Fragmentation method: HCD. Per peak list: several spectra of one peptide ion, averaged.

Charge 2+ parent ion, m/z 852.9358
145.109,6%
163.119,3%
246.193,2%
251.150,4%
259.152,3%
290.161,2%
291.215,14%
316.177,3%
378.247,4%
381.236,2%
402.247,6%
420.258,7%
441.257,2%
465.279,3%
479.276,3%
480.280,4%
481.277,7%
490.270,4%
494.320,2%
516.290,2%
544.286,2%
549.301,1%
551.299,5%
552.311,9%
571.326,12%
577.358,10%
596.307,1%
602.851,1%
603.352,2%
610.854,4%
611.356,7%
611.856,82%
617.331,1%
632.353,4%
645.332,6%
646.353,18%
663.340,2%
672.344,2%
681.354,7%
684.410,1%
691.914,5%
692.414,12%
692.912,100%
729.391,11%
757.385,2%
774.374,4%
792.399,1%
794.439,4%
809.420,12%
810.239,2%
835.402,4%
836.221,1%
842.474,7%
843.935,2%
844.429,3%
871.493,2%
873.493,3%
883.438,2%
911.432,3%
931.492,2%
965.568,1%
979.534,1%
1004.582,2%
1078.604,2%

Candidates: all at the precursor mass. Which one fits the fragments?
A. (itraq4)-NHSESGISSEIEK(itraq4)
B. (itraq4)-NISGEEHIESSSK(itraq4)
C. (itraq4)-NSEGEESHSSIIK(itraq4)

Answer: B, (itraq4)-NISGEEHIESSSK(itraq4). Looking at matched b and y ions, we get 3 for A, 12 for B and 2 for C.

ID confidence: almost certain, 99%
Labelled peaks: intact tag (145.109); b1 (259.152); y1 (291.215); y2 (378.247); b3-18 (441.257); y3 (465.279); b4 (516.290); y4 (552.311); a5 (617.331); b5 (645.332); y5-18 (663.340); y5 (681.354); b6 (774.374); y6 (794.439); prec-18(2+) (843.935); prec-17(2+) (844.429); a7 (883.438); b7 (911.432); y7 (931.492)